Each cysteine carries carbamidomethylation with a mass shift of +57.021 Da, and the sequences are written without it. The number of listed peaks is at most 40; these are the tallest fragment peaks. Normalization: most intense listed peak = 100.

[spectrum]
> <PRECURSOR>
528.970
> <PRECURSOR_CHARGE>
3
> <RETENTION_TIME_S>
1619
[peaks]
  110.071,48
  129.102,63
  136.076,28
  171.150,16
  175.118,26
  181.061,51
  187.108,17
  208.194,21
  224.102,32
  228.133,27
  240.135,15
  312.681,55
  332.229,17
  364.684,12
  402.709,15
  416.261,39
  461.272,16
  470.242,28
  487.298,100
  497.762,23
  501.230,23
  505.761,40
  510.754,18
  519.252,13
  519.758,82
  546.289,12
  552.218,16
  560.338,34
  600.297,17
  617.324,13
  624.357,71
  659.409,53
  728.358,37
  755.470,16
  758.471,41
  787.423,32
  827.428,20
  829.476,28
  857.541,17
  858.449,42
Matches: {"DKAADVQVVVVEKGK": "99%"}
Monoisotopic mass: 1583.8883 Da
Intensity explained: 29%
Backbone bonds with an ion: 8 of 14
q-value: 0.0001
Order not fixed by the main ion series: D1-D5, K13-K15
Fragment ions:
129.102  y1-H2O+
659.409  y6+
758.471  y7+
728.358  b7+
560.338  y5+
501.230  b5+
827.428  b8+
857.541  y8+
600.297  b6+
332.229  y3+
187.108  y2-NH3+
461.272  y4+
364.684  b7++

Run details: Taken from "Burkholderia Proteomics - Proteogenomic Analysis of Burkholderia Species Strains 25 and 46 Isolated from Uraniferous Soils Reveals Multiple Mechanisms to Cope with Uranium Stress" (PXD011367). The sample is from Burkholderia sp. H5.7(2011). Two Burkholderia strains isolated from uranium-contaminated soil were grown in microcosms with or without uranyl nitrate to study how they cope with uranium stress. Cell proteomes from treated and untreated cultures at day 1, the time of maximum uranium depletion, were compared by label-free shotgun proteomics alongside genome sequencing. Conditions of this sample: strain: SRS-46; genome: SAMN08567954; material: cells; treatment: untreated (no uranium); dose: 0 µM uranium; time: 1 day; medium: 4 M medium with 0.04% yeast extract. Cleavage enzyme: trypsin. Measurements were performed with Q Exactive as the instrument.